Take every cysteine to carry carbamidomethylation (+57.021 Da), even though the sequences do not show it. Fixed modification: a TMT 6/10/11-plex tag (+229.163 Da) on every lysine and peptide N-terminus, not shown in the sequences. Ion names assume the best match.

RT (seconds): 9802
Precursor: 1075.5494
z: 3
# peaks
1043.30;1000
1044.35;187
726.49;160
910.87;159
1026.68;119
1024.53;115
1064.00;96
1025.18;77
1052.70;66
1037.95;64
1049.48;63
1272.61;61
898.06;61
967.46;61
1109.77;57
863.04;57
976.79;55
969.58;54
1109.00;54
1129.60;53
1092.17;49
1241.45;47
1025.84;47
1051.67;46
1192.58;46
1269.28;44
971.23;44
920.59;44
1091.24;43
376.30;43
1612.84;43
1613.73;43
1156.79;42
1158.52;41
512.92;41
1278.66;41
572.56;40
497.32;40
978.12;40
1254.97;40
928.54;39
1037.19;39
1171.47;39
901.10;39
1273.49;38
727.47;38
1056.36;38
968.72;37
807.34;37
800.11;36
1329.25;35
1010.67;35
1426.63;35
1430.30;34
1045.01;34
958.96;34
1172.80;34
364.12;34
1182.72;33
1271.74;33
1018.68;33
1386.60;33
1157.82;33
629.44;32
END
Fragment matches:
mz,ion
376.30,y1 +K
629.44,y4 +GPV
726.49,y5 +P
967.46,y8 +GPS
1024.53,y9 +G
1171.47,y10 +F
1272.61,y11 +T
1182.72,y22(2+)
1426.63,b11
920.59,b16(2+)
1129.60,b20(2+)
1109.00,b21-H3PO4(2+)
1043.30,p-H3PO4(3+)
727.47,y5 13C
1273.49,y11 13C
Rank 1: GPRPGS[+79.9663]LDYSSGEGLGLTFGGPSPGPVK, probability 0.30 / GPRPGSLDY[+79.9663]SSGEGLGLTFGGPSPGPVK, probability 0.25 / GPRPGSLDYSS[+79.9663]GEGLGLTFGGPSPGPVK, probability 0.20 / GPRPGSLDYS[+79.9663]SGEGLGLTFGGPSPGPVK, probability 0.20
Protein: SH3 and multiple ankyrin repeat domains protein 3 (Shank3, Q4ACU6) | Position in protein: 990-1017

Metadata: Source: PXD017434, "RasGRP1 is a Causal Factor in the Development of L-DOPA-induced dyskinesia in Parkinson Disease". The sample comes from Mus musculus. Recorded for this sample: material: striatum; treatment: L-DOPA; extract: phosphopeptide enrichment (Fe-NTA). Cleaved with trypsin. The instrument in this experiment was Orbitrap Fusion; ions were fragmented by CID. Fragments were measured at unit resolution, so match them within 0.5 m/z.